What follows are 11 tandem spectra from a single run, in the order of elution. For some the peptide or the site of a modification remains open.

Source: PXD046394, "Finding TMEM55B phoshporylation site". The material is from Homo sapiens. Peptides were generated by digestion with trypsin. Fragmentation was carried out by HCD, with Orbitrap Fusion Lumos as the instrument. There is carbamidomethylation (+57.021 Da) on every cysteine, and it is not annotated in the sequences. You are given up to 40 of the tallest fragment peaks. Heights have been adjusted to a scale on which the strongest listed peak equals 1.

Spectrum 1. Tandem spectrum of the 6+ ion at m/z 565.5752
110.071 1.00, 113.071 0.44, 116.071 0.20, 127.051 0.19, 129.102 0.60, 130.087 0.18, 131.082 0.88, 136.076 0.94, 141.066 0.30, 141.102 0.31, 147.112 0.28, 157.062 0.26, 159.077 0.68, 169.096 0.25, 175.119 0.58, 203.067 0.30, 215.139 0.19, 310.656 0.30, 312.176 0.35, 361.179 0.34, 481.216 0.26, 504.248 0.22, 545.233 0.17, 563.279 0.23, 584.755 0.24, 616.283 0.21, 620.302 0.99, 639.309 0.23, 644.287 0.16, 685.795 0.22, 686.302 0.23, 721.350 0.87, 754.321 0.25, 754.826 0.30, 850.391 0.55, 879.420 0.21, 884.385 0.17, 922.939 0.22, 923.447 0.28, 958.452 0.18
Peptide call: GTGDSERAPGGGGSASDSTYAHGN[Deamidated]GYQETGGGHHR [fair, 80%]
Assignments: 175.119 y1 | 312.176 y2 | 563.279 y5 | 620.302 y6 | 310.656 y6++ | 721.350 y7 | 361.179 y7++ | 850.391 y8 | 685.795 y13++ | 754.321 y14++ | 159.077 b2 | 481.216 y9-NH3++ | 141.066 b2-H2O | 584.755 b14-H2O++ | 131.082 a2 | 141.102 internal AP-CO | 169.096 internal AP | 203.067 internal DS | 110.071 Imm-H | 136.076 Imm-Y | 686.302 y13++ isotope | 754.826 y14++ isotope

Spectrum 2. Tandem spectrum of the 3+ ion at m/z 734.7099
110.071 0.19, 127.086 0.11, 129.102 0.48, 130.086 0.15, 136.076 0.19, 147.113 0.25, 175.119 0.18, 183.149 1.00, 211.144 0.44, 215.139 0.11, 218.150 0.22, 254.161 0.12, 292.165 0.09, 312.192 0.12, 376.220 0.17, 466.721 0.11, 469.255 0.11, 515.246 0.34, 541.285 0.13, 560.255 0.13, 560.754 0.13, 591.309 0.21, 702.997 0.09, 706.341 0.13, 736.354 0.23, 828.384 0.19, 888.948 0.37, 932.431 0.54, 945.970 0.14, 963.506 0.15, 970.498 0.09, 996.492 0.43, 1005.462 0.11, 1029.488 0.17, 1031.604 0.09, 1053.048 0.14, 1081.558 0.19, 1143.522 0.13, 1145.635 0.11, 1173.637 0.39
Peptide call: PLTNPRPPSVGGPPEDSGASAAK [good, 90%]
Assignments: 147.113 y1 | 218.150 y2 | 376.220 y4 | 591.309 y7 | 706.341 y8 | 932.431 y10 | 466.721 y10++ | 1029.488 y11 | 515.246 y11++ | 1143.522 y13 | 888.948 y19++ | 945.970 y20++ | 996.492 y21++ | 211.144 b2 | 312.192 b3 | 1173.637 b12 | 129.102 y1-H2O | 130.086 y1-NH3 | 183.149 a2 | 215.139 internal LT | 254.161 internal PR | 469.255 internal TNPR

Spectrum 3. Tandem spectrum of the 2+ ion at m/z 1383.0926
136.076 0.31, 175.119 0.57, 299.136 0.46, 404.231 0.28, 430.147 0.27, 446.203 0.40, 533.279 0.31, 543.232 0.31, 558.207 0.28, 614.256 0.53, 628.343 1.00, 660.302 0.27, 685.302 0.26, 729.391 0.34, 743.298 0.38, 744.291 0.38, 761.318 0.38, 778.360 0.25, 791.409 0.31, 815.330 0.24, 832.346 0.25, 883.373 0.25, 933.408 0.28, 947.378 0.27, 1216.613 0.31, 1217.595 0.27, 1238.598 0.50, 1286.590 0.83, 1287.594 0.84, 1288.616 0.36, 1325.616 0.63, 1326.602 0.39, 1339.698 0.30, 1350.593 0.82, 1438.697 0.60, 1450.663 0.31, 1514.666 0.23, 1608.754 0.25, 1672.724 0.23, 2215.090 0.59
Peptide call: EADPSNFANFSAYPSEEDM[Oxidation]IEWAK at M+1 [tentative, 55%]
Assignments: 404.231 y3 | 533.279 y4 | 1350.593 y11 | 761.318 b7 | 832.346 b8 | 628.343 y5-H2O | 729.391 y6-CH4SO | 1286.590 y11-CH4SO | 743.298 b7-H2O | 744.291 b7-NH3 | 815.330 b8-NH3 | 299.136 internal PSN | 446.203 internal PSNF | 558.207 internal PSEED | 136.076 Imm-Y | 1287.594 y11-CH4SO isotope

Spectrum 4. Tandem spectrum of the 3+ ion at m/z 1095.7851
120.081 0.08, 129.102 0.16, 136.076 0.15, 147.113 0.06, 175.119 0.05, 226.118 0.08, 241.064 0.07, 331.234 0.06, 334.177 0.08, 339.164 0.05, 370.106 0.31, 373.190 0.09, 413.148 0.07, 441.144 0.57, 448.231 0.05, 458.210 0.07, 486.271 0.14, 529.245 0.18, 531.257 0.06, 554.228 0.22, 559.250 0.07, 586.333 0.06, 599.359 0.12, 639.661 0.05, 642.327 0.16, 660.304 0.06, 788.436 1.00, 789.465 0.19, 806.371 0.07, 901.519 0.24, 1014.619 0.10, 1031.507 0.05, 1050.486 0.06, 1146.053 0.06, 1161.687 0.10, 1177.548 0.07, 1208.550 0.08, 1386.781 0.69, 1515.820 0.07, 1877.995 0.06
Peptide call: DNEGDGLVDCLDPDCCLQSACQNSLLCR at M+1 [tentative, 45%]
Assignments: 175.119 y1 | 448.231 y3 | 1050.486 y8 | 1208.550 y10 | 373.190 y6-NH3++ | 660.304 y11-NH3++

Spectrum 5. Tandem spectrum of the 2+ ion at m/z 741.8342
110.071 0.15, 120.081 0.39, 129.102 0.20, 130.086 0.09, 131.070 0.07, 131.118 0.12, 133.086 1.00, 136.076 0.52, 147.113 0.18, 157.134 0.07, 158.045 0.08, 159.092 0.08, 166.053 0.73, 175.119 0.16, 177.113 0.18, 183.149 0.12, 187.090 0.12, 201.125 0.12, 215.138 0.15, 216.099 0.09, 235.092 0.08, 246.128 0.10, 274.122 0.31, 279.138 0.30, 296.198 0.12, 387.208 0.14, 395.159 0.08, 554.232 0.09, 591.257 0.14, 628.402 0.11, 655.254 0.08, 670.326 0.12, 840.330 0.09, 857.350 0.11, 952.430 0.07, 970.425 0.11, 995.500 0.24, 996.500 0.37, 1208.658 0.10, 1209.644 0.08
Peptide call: QPADCLDGLYALM[Oxidation] [fair, 80%]
Assignments: 166.053 y1 | 279.138 y2 | 857.350 b8 | 970.425 b9 | 215.138 y2-CH4SO | 395.159 b4-NH3 | 840.330 b8-NH3 | 952.430 b9-H2O | 136.076 Imm-Y

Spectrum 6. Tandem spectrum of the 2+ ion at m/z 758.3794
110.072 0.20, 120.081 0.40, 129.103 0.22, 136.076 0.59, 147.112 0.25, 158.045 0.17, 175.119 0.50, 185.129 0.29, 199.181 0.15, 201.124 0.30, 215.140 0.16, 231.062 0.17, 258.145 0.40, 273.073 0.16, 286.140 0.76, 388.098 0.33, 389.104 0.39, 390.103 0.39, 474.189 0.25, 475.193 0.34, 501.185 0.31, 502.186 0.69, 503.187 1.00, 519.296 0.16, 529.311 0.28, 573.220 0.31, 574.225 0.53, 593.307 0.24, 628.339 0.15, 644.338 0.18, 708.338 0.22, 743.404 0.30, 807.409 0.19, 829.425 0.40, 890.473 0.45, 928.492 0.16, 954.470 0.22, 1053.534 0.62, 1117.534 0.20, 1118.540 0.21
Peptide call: N[Deamidated]GLIYFVDGTM[Oxidation]IR [good, 95%]
Assignments: 175.119 y1 | 593.307 y5 | 708.338 y6 | 807.409 y7 | 954.470 y8 | 1117.534 y9 | 286.140 b3 | 529.311 y5-CH4SO | 644.338 y6-CH4SO | 743.404 y7-CH4SO | 890.473 y8-CH4SO | 1053.534 y9-CH4SO | 258.145 a3 | 120.081 Imm-F | 136.076 Imm-Y | 1118.540 y9 isotope

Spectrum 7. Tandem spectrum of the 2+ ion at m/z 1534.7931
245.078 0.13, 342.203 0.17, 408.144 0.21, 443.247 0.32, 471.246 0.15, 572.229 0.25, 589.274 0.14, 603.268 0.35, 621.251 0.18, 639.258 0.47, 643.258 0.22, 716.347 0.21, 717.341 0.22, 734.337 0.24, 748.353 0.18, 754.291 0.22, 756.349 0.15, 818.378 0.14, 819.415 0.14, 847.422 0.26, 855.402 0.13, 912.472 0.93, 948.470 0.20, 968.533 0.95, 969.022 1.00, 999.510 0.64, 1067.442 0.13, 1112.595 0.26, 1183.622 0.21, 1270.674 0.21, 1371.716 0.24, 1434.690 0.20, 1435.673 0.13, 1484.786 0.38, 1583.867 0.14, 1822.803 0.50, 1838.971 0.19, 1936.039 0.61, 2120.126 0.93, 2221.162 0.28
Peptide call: LLDEYNVTPSPPGTVLTSALSPVICGPNR at M+1 [firm, 99%]
Assignments: 603.268 y5 | 716.347 y6 | 912.472 y8 | 999.510 y9 | 1112.595 y10 | 1183.622 y11 | 1270.674 y12 | 1371.716 y13 | 1484.786 y14 | 1583.867 y15 | 1838.971 y18 | 1936.039 y19 | 968.533 y19++ | 2120.126 y21 | 2221.162 y22 | 342.203 b3 | 471.246 b4 | 748.353 b6 | 847.422 b7 | 948.470 b8 | 245.078 internal DE | 408.144 internal DEY

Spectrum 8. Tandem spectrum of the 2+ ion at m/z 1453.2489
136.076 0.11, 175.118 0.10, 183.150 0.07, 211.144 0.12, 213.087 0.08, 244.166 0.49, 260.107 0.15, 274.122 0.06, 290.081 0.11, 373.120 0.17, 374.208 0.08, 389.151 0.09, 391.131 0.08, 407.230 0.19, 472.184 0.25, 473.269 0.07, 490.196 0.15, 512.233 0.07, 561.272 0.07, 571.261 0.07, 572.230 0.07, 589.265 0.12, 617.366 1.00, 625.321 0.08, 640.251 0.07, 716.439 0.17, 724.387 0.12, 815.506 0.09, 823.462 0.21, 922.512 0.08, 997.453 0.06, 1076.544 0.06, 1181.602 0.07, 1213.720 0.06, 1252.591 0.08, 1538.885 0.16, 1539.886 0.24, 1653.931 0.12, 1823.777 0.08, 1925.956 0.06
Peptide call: VCETVYQGSNLNPDLGELVVVPLYPK at M+2 [good, 85%]
Assignments: 244.166 y2 | 407.230 y3 | 617.366 y5 | 716.439 y6 | 815.506 y7 | 1213.720 y11 | 1538.885 y14 | 260.107 b2 | 389.151 b3 | 490.196 b4 | 589.265 b5 | 472.184 b4-H2O | 571.261 b5-H2O | 561.272 a5 | 183.150 internal PL-CO | 211.144 internal PL | 213.087 internal PD | 290.081 internal CE | 373.120 internal CET-H2O | 374.208 internal PLY | 391.131 internal CET | 512.233 internal PDLGE | 625.321 internal PDLGEL | 136.076 Imm-Y | 1539.886 y14 isotope

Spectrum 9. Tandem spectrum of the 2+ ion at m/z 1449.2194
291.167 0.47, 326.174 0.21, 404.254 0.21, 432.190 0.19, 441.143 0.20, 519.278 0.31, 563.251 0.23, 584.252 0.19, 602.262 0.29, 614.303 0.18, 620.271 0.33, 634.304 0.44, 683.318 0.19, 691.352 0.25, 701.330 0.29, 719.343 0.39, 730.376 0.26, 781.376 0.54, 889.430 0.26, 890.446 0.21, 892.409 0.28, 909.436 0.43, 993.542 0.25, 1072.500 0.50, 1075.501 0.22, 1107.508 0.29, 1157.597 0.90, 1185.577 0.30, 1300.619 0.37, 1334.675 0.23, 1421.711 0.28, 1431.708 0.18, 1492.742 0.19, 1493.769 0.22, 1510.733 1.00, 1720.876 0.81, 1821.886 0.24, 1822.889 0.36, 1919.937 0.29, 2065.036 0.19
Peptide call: VTSM[Oxidation]QGVINETPLPIDLYQFDDISGK at M+1 [firm, 99%]
Assignments: 291.167 y3 | 404.254 y4 | 519.278 y5 | 634.304 y6 | 781.376 y7 | 909.436 y8 | 1072.500 y9 | 1185.577 y10 | 1300.619 y11 | 1510.733 y13 | 1720.876 y15 | 2065.036 y18 | 563.251 b5 | 620.271 b6 | 719.343 b7 | 1075.501 b10 | 892.409 y8-NH3 | 1492.742 y13-H2O | 602.262 b6-H2O | 701.330 b7-H2O | 326.174 internal PID | 432.190 internal M[Oxidation]QGV | 730.376 internal PIDLYQ

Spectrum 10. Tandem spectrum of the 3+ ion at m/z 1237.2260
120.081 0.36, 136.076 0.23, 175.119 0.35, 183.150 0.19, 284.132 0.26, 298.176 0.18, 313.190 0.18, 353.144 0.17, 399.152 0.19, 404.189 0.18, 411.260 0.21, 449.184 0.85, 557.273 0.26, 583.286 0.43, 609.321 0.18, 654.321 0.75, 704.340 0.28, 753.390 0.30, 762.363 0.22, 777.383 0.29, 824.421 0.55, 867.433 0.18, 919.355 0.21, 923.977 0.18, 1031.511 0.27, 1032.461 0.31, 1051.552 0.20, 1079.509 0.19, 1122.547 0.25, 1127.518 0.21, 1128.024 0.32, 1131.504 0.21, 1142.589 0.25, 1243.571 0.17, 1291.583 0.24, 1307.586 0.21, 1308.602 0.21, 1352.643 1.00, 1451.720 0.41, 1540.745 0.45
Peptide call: IGESEDCAGIVSFLCSPDASYVN[Deamidated]GENIAVAGYSTR [good, 85%]
Assignments: 175.119 y1 | 583.286 y5 | 654.321 y6 | 753.390 y7 | 824.421 y8 | 1051.552 y10 | 1352.643 y13 | 1451.720 y14 | 919.355 b9 | 1131.504 b11 | 120.081 Imm-F | 136.076 Imm-Y

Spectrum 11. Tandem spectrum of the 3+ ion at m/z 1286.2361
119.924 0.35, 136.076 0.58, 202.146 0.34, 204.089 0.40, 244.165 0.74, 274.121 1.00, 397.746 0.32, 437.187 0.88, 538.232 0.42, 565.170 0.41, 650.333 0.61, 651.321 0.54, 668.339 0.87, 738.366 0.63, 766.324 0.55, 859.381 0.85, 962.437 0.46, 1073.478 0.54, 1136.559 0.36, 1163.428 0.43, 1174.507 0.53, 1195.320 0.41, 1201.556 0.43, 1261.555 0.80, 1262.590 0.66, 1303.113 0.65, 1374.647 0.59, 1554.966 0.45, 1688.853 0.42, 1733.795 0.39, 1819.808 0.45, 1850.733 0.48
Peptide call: QQS[Phospho]TGAIPVTQACLM[Oxidation]EDIEQWLSTDVGNDAEEPK [tentative, 55%] / QQST[Phospho]GAIPVTQACLM[Oxidation]EDIEQWLSTDVGNDAEEPK [speculative, 15%]
Assignments, assuming the first: 244.165 y2 | 859.381 y8 | 1073.478 y10 | 1174.507 y11 | 1261.555 y12 | 1374.647 y13 | 766.324 b7 | 962.437 b9 | 1262.590 b12 | 565.170 b5-NH3 | 668.339 b7-H3PO4